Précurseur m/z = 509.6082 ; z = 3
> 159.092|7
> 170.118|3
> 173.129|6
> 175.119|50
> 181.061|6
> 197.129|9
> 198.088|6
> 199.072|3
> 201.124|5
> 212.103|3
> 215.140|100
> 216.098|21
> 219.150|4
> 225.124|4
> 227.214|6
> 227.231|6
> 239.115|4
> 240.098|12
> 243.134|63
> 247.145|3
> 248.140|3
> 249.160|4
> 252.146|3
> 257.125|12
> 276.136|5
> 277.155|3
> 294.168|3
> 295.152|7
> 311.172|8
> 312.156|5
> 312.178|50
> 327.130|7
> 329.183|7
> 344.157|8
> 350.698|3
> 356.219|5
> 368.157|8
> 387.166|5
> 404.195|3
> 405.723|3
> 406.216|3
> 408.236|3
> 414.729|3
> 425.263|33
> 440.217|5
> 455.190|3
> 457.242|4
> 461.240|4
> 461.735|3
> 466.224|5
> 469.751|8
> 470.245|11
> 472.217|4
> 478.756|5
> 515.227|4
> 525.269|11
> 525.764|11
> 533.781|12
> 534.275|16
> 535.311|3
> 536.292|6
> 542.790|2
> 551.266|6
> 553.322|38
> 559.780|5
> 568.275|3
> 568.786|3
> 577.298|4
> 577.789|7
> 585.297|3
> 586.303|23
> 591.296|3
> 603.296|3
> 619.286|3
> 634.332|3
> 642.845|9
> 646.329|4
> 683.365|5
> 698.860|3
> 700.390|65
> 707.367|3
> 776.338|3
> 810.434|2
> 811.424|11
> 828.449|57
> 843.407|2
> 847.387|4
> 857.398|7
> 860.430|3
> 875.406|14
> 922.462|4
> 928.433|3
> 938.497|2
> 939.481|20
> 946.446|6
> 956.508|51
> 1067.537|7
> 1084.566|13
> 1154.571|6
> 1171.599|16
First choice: IELSQQQFQIHR
Match confidence: firm
Alternative assignments: -
Formula: C67H107N21O20
Calculated monoisotopic mass: 1525.8001 Da
Precursor error: +1.7 ppm
Bond coverage: 11 of 11
Protein match: Arfaptin-1 isoform X1 (arfip1, A0AC58GU18)
Residues: 397-408
Order not shown by the fragments: none
Ion assignments:
y1	175.119
y2	312.178
y3	425.263
y4	553.322
y5	700.390
y5++	350.698
y6	828.449
y6++	414.729
y7	956.508
y7++	478.756
y8	1084.566
y8++	542.790
y9	1171.599
y9++	586.303
y10++	642.845
y11++	707.367
b2	243.134
b3	356.219
y2-H2O	294.168
y2-NH3	295.152
y3-NH3	408.236
y4-H2O	535.311
y4-NH3	536.292
y5-NH3	683.365
y6-NH3	811.424
y6-NH3++	406.216
y7-NH3	939.481
y7-NH3++	470.245
y8-NH3	1067.537
y8-NH3++	534.275
y9-NH3	1154.571
y9-H2O++	577.298
y9-NH3++	577.789
y10-NH3++	634.332
y11-NH3++	698.860
b2-H2O	225.124
a2	215.140
LS-CO internal	173.129
SQ-H2O internal	198.088
LS internal	201.124
SQ internal	216.098
QF-CO internal	248.140
QQ internal	257.125
QF internal	276.136
LSQ-H2O internal	311.172
LSQ internal	329.183
SQQ internal	344.157
QQF internal	404.195
LSQQ internal	457.242
SQQQ internal	472.217

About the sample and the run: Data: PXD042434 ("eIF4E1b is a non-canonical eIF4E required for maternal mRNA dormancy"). The specimen is from Danio rerio. The study asks how the germline-specific cap-binding protein eIF4E1b stores and represses maternal mRNAs in zebrafish. Interaction partners were identified by anti-GFP immunoprecipitation with mass spectrometry from oocytes and embryos expressing GFP-tagged eIF4E1b or eIF4E1c, with wild-type lysates as bead controls. TMT proteomics of embryo stages and proteomics of mutant gonads were also performed. The enzyme used for digestion was trypsin. Dissociation method: HCD.